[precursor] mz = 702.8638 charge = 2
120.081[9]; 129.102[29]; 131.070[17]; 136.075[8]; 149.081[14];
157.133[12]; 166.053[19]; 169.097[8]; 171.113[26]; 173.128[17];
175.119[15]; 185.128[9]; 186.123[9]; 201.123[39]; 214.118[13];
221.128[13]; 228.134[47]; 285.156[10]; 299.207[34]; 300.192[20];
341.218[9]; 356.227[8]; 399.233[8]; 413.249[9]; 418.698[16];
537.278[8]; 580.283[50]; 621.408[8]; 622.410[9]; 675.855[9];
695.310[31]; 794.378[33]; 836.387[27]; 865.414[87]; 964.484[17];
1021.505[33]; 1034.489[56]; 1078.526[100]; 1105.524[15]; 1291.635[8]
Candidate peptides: {"LGGVGGVAVDGNSFR": "very high"}
Mods: none
Theoretical neutral mass: 1403.7157 Da
Precursor mass error: -1.9 ppm
Matched intensity: 53%
Bonds covered: 11 of 14
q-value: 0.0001
Species: Marchantia polymorpha
Measured neutral mass: 1403.713 Da
Assigned peaks: 120.08 immonium F | 171.11 b2 | 175.12 y1 | 214.12 int(GGV) | 228.13 b3 | 285.16 int(GGVA) | 580.28 y5 | 695.31 y6 | 794.38 y7 | 865.41 y8 | 964.48 y9 | 1021.51 y10 | 1078.53 y11 | 1291.64 y14

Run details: The analysed material came from Marchantia polymorpha. enzyme=trypsin. Fragment spectra were generated by HCD and measured on Orbitrap Exploris 480.